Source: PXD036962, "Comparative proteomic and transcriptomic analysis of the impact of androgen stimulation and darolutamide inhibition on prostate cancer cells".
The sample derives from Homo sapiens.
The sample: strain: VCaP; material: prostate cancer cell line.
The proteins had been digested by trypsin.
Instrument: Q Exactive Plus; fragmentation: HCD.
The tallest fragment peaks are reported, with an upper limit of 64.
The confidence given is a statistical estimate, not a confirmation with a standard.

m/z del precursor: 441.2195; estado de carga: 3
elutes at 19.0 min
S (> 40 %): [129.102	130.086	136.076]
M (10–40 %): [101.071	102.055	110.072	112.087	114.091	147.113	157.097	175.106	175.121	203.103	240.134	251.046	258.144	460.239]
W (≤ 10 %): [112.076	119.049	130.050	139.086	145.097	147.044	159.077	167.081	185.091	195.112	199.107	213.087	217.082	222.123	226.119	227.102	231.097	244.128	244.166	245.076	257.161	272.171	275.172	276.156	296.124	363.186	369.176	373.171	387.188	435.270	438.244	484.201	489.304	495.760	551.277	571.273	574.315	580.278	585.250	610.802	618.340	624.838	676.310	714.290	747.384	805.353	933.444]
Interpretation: TTEDKEETIQK
Assignment confidence: almost certain, 99%
Not ruled out: none
Modifications: none
Formula: C54H92N14O24
Mass error: -3.2 ppm
Cleavages seen: 9 of 10
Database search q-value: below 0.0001
Protein: DNA-directed RNA polymerase III subunit RPC7-like (POLR3GL, Q9BT43)
Measured neutral mass: 1320.637 Da
Order taken from the database: T8-I9
Assigned peaks:
101.07,Q immonium
102.06,E immonium
129.10,y1-H2O
130.09,y1-NH3
147.11,y1
175.11,a2
185.09,b2-H2O
203.10,b2
257.16,y2-H2O
258.14,y2-NH3
275.17,y2
369.18,int KEE-H2O
373.17,int EDK
387.19,int KEE
438.24,y7^2+
489.30,y4
495.76,y8^2+
551.28,y9-H2O^2+
610.80,y10^2+
618.34,y5
747.38,y6